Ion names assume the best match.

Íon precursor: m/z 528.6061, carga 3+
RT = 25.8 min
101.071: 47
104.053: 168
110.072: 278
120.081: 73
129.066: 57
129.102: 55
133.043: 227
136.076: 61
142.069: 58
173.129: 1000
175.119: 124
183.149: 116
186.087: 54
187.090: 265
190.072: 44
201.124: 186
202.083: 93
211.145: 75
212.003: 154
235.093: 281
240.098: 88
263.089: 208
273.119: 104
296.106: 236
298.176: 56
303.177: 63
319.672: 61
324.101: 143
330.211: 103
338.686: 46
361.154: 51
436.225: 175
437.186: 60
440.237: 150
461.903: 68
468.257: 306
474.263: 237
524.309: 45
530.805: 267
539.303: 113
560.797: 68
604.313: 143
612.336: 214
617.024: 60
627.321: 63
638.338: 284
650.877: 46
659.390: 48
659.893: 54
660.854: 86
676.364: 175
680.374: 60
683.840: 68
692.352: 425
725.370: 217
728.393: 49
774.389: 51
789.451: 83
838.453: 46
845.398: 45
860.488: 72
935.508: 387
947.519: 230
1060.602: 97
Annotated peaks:
y1+: 175.119
y2+: 303.177
y3+: 440.237
y4+: 539.303
y5+: 676.364
y5++: 338.686
y6+: 789.451
y7+: 860.488
y8+: 947.519
y8++: 474.263
y9+: 1060.602
y9++: 530.805
y10++: 612.336
y11++: 692.352
y11+++: 461.903
b2+: 201.124
b3+: 361.154
y11-NH3++: 683.840
a2+: 173.129
int. C(cam)Y-CO: 296.106
int. C(cam)Y: 324.101
int. IC(cam)Y: 437.186
Imm-Q: 101.071
Imm-H: 110.072
Imm-C(cam): 133.043
Imm-Y: 136.076
Hits:
#1 SIC(cam)YISALHVHQR | fairly confident, 90%
Elemental formula: C69H110N22O19S | Mass error: -4.6 ppm | Bond coverage: 11 of 12 | Protein match: Zinc finger protein 155 (ZNF155, Q12901) | Location: 184-196 | Order taken from the database: S1-I2

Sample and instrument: Material from Homo sapiens was analysed. Sample conditions: strain: U2OS; material: cells; method: Q Exactive HF; fraction: F6. Peptides were generated by digestion with trypsin. Peptide fragmentation: HCD.